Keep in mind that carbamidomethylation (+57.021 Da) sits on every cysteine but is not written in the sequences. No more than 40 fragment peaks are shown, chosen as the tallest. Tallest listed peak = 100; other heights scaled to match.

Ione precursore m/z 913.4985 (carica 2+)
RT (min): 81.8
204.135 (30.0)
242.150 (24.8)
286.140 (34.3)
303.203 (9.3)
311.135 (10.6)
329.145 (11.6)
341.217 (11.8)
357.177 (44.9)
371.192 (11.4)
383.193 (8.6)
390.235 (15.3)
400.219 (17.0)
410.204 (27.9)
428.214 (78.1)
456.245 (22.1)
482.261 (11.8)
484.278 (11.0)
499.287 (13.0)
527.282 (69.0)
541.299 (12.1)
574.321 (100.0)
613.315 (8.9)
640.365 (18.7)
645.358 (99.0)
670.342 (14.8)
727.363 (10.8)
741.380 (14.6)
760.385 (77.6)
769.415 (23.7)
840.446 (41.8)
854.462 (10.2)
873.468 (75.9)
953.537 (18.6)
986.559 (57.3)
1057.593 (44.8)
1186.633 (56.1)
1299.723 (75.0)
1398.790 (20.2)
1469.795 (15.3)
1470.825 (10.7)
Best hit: ADVAAVIEALIDAPSSVGK
How sure: 0.99
Mods: none; Calculated mass: 1824.9833 Da; Error: -0.5 ppm; Share of listed intensity explained: 86%; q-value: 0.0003; Order not shown by the fragments: A1-V3, P14-S15, G18-K19
Peak labels: 204.135 y2, 242.150 internal VAA, 286.140 b3, 303.203 y3, 341.217 internal VAAV, 357.177 b4, 371.192 internal PSSV, 390.235 y4, 400.219 a5, 410.204 b5-H2O, 428.214 b5, 499.287 a6, 527.282 b6, 574.321 y6, 640.365 b7, 645.358 y7, 760.385 y8, 769.415 b8, 840.446 b9, 873.468 y9, 953.537 b10, 986.559 y10, 1057.593 y11, 1186.633 y12, 1299.723 y13, 1398.790 y14

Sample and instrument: The enzyme used for digestion was trypsin. Spectra from Q Exactive, fragmentation method HCD.